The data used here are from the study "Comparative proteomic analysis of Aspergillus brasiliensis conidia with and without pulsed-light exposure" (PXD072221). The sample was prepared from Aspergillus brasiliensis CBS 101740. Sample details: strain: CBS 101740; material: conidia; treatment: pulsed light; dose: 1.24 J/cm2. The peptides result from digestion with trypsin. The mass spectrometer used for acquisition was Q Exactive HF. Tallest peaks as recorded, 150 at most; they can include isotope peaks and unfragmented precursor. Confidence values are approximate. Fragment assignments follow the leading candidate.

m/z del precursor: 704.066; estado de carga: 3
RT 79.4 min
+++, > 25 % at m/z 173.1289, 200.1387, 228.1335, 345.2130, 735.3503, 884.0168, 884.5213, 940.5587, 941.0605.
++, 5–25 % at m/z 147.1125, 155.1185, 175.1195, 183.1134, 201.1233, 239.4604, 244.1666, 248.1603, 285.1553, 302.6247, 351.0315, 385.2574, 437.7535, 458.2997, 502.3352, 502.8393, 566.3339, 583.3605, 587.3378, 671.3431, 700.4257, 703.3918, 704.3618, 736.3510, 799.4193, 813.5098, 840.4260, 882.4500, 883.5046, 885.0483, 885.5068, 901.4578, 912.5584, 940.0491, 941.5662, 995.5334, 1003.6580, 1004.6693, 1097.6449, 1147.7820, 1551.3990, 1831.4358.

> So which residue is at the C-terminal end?
K, that is, lysine.

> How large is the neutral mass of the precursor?
2109.176 Da = 3 × (m/z − 1.00728).

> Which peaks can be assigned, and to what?
y(1) at 147.11; y(2) at 248.16; y(3) at 345.21; y(4) at 458.30; y(5) at 587.34; y(6) at 700.43; y(7) at 813.51; y(8) at 912.56; y(10) at 1097.64; b(2) at 201.12; b(6) at 671.34; b(7) at 799.42; b(16)++ at 883.50; b(2)-H2O at 183.11; b(8)-H2O at 882.45; b(9)-H2O at 995.53; a(2) at 173.13; GQV internal at 285.16

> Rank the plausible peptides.
1. TVFSHVQTIGQVLLELPTK	0.99

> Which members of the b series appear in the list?
b2, b6, b7 and b16.

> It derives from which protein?
Fatty acid synthase subunit beta (ASPBRDRAFT_194025, A0A1L9UV02), residues 1501 to 1519.

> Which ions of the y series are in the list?
y1, y2, y3, y4, y5, y6, y7, y8 and y10.